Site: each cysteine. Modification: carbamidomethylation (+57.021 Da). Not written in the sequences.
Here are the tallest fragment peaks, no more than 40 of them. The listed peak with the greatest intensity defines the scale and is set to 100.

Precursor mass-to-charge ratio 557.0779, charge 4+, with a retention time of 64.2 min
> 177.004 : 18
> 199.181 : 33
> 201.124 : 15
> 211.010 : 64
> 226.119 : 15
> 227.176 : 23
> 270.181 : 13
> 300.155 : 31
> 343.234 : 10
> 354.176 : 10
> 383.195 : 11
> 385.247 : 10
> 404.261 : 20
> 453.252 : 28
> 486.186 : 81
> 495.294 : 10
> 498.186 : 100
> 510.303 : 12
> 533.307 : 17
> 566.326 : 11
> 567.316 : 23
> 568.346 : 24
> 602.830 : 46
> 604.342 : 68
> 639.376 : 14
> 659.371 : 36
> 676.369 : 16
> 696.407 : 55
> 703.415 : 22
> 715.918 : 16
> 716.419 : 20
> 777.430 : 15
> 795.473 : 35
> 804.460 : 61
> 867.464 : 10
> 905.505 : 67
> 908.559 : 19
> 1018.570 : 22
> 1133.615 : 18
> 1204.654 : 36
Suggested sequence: TKLPGAAGVLIADLTTVAETRK (confidence 0.99)
Mods: none | Molecular formula: C98H173N27O31 | Theoretical neutral mass: 2224.2791 Da | Precursor error: +1.5 ppm | Matched intensity: 67% | Backbone bonds with an ion: 14 of 21 | Source protein: Short-chain dehydrogenase chry4 (chry4, I1S3L0) | Location: 43-64 | Protein's organism: Gibberella zeae | Stretches of unproven order: T1-L3, P4-A6, D13-L14, T20-K22
Peak assignments:
> 177.004 : 18 "unassigned"
> 199.181 : 33 "int LI-CO"
> 201.124 : 15 "int TV"
> 211.010 : 64 "unassigned"
> 226.119 : 15 "int PGA"
> 227.176 : 23 "int LI"
> 270.181 : 13 "int GVL"
> 300.155 : 31 "int IAD"
> 343.234 : 10 "b3"
> 354.176 : 10 "int PGAAG"
> 383.195 : 11 "unassigned"
> 385.247 : 10 "unassigned"
> 404.261 : 20 "y3"
> 453.252 : 28 "y8^2+"
> 486.186 : 81 "unassigned"
> 495.294 : 10 "unassigned"
> 498.186 : 100 "unassigned"
> 510.303 : 12 "unassigned"
> 533.307 : 17 "y4"
> 566.326 : 11 "unassigned"
> 567.316 : 23 "y10^2+"
> 568.346 : 24 "b6"
> 602.830 : 46 "y11^2+"
> 604.342 : 68 "y5"
> 639.376 : 14 "b7"
> 659.371 : 36 "y12^2+"
> 676.369 : 16 "unassigned"
> 696.407 : 55 "b8"
> 703.415 : 22 "y6"
> 715.918 : 16 "y13^2+"
> 716.419 : 20 "y13^2+ isotope"
> 777.430 : 15 "unassigned"
> 795.473 : 35 "b9"
> 804.460 : 61 "y7"
> 867.464 : 10 "unassigned"
> 905.505 : 67 "y8"
> 908.559 : 19 "b10"
> 1018.570 : 22 "unassigned"
> 1133.615 : 18 "y10"
> 1204.654 : 36 "y11"

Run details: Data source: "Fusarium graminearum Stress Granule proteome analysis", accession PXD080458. The sample was prepared from Fusarium graminearum. Experimental condition: extract: stress granule-enriched fraction. The sample was digested using trypsin. Spectra were acquired on Q Exactive.